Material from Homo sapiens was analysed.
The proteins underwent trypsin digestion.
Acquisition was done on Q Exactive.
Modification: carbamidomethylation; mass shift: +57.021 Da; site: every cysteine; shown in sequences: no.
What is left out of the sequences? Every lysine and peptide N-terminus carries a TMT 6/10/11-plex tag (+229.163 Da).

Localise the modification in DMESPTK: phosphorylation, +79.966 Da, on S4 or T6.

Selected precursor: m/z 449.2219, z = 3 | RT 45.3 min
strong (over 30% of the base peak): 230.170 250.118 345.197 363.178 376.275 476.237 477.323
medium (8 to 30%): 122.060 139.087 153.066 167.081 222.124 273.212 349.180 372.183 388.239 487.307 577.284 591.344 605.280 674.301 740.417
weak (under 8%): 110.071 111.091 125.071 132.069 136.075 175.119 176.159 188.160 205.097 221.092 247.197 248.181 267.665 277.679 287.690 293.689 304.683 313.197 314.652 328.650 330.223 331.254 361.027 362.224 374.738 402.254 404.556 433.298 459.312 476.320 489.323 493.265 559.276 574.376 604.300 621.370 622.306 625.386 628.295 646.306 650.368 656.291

Localized to S4: DMES[+79.9663]PTK. Ion(s) y3++ at 287.690, y2 at 477.323 and y3 at 574.376: match for S4, no match for T6.

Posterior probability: 99%
Fragment assignments: 376.275 = y1, 477.323 = y2, 574.376 = y3, 287.690 = y3++, 345.197 = b1, 476.237 = b2, 605.280 = b3, 459.312 = y2-H2O, 674.301 = b4-H3PO4, 577.284 = a3, 230.170 = tag ion